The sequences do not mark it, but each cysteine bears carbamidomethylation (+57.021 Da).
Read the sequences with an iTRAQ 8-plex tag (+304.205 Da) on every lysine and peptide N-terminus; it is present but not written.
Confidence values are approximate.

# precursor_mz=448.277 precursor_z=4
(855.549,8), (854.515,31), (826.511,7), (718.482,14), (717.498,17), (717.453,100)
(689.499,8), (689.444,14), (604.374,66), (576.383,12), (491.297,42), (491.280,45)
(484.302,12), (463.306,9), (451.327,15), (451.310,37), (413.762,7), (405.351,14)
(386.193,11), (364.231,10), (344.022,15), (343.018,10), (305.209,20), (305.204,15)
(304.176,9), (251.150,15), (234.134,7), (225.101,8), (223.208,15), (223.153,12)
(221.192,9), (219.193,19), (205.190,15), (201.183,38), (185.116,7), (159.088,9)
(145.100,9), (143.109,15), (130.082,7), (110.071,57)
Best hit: WLIHLAPGFK [0.99]
Mods: only the fixed ones
Share of listed intensity explained: 51%
Bonds covered: 6 of 9
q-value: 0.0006
From protein: Basophilic leukemia-expressed protein (C11orf68, A0ABI7ZR44)
Species: Felis catus
Peaks accounted for: 717.453 (b3+), 604.374 (b2+), 110.071 (H immonium), 491.297 (b1+), 854.515 (b4+), 305.209 (intact tag), 451.327 (y1+), 251.150 (IH internal), 484.302 (b5++), 576.383 (a2+), 223.153 (IH-CO internal), 364.231 (LIH internal), 463.306 (a1+)

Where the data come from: Species: Felis catus. The peptides come from proteins digested with trypsin. Measurements were performed with TripleTOF 5600 as the instrument.